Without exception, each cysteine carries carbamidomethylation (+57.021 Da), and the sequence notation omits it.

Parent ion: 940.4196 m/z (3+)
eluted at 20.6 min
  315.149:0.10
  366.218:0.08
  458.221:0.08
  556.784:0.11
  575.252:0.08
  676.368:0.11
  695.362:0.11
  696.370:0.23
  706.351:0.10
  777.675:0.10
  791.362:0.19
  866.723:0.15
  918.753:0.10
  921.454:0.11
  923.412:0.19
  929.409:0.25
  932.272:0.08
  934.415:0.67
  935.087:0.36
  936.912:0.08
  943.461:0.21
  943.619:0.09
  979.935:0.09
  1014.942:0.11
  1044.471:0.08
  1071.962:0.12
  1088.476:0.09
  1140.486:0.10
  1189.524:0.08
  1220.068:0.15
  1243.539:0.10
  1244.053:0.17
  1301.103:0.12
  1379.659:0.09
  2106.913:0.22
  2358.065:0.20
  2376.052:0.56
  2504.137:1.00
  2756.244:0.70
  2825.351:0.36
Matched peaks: none made
Sequence: no peptide assigned
Measured neutral mass: 2818.237 Da

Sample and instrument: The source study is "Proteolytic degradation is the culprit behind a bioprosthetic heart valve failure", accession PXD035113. The sample is from Homo sapiens. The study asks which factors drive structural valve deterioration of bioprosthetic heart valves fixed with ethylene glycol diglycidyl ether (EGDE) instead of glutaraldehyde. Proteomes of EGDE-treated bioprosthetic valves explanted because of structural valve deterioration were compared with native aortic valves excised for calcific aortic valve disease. Peptides were generated by digestion with trypsin. Source instrument: maXis.